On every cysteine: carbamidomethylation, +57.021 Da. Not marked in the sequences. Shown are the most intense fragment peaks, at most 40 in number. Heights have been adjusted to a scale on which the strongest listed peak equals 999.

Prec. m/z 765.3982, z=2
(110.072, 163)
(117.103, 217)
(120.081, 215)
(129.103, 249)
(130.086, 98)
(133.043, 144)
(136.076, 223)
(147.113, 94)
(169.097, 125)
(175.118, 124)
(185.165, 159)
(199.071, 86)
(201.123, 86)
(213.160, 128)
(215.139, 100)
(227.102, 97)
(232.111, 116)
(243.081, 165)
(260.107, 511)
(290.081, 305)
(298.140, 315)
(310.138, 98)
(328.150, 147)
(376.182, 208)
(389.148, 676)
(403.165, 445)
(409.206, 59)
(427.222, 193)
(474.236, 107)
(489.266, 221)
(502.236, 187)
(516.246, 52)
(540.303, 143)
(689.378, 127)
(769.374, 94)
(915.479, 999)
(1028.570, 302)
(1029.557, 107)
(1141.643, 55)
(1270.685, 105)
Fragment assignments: 129.103 y1-H2O; 130.086 y1-NH3; 133.043 immonium C(cam); 147.113 y1; 185.165 int VI-CO; 201.123 int TV; 213.160 int VI; 227.102 int PE; 232.111 a2; 260.107 b2; 290.081 int CE; 310.138 int PET-H2O; 328.150 int PET; 376.182 y3; 389.148 b3; 403.165 int CEI; 474.236 a4; 489.266 y4; 502.236 b4; 516.246 int CEIL; 540.303 int PETVI; 689.378 y6; 915.479 y8; 1028.570 y9; 1141.643 y10; 1270.685 y11
Candidate sequences:
#1 VCEILPETVINDK, probability 0.99
Modifications: only the fixed ones | Formula: C66H112N16O23S | Intensity explained: 73% | Bond coverage: 8 of 12 | From protein: Importin N-terminal domain-containing protein (DPMN_172139, A0A9D4IFS8) | Location: 435-447 | Observed mass: 1528.782 Da | Order taken from the database: V1-C2, P6-E7, T8-V9, N11-D12

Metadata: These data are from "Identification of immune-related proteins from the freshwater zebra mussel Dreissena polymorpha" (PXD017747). Sample: Dreissena polymorpha. Protease for the digest: trypsin. Instrument for these spectra: Q Exactive HF.